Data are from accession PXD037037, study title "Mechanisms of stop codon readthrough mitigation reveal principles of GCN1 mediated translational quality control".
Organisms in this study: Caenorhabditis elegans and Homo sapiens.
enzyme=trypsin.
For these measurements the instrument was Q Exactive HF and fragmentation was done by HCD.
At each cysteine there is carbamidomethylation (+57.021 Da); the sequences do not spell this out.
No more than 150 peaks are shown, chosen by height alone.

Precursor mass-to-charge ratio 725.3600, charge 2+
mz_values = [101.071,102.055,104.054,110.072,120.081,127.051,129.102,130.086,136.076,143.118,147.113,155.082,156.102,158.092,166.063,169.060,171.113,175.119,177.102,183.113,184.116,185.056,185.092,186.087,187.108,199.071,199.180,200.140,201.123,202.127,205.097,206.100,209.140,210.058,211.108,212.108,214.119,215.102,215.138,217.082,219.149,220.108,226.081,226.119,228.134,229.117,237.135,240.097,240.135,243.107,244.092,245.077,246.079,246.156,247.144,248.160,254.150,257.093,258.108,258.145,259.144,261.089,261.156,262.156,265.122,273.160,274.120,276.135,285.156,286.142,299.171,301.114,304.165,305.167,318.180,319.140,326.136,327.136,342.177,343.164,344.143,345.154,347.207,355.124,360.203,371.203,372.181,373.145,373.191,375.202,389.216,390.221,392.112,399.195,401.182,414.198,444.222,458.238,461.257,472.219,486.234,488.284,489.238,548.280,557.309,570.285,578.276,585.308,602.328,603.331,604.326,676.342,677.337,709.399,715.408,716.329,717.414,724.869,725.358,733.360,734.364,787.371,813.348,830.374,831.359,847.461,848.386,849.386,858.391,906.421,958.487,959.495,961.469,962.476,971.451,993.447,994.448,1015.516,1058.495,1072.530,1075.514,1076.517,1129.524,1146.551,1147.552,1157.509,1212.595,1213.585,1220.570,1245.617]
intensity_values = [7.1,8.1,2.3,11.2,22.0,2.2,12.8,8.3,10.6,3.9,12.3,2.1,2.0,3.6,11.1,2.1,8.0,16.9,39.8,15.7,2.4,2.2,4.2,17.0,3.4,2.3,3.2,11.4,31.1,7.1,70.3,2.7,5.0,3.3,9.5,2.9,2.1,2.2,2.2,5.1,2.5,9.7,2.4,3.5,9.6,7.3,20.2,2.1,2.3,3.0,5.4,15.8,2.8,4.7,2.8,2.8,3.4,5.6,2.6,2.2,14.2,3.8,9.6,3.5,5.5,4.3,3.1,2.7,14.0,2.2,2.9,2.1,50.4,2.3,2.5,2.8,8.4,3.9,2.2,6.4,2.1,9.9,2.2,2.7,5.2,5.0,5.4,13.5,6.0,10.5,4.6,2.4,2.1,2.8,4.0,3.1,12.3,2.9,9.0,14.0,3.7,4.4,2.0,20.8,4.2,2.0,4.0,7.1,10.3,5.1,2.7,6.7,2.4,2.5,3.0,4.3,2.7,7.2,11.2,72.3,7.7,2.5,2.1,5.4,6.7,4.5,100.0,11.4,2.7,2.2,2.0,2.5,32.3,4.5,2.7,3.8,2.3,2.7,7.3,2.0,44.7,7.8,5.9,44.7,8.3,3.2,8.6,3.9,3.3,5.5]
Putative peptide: GFVANIDGQSTNAR 0.99
Error: +3.2 ppm
Explained intensity: 64%
Bond coverage: 11 of 13
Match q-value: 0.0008
Taxon: Caenorhabditis elegans
Precursor neutral mass: 1448.705 Da
Specificity: one end was not made by the enzyme
Fragment annotation: 175.119 y1, 246.156 y2, 360.203 y3, 548.280 y5, 676.342 y6, 733.360 y7, 848.386 y8, 961.469 y9, 1075.514 y10, 1146.551 y11, 1245.617 y12, 205.097 b2, 304.165 b3, 375.202 b4, 602.328 b6, 158.092 y1-NH3, 444.222 y4-NH3, 716.329 y7-NH3, 830.374 y8-H2O, 831.359 y8-NH3, 1058.495 y10-NH3, 1129.524 y11-NH3, 472.219 b5-NH3, 585.308 b6-NH3, 971.451 b10-H2O, 177.102 a2, 347.207 a4, 725.358 precursor 2+, 143.118 int(VA-CO), 171.113 int(VA), 186.087 int(AN), 200.140 int(NI-CO), 201.123 int(ID-CO), 219.149 int(FV-CO), 228.134 int(NI), 229.117 int(ID), 247.144 int(FV), 285.156 int(VAN), 286.142 int(IDG), 299.171 int(ANI), 301.114 int(DGQ), 318.180 int(FVA), 343.164 int(NID), 414.198 int(ANID), 101.071 immonium Q, 120.081 immonium F, 202.127 int(ID-CO) M+1, 206.100 b2 M+1, 305.167 b3 M+1, 603.331 b6 M+1, 734.364 y7 M+1, 849.386 y8 M+1, 962.476 y9 M+1, 1076.517 y10 M+1, 1147.552 y11 M+1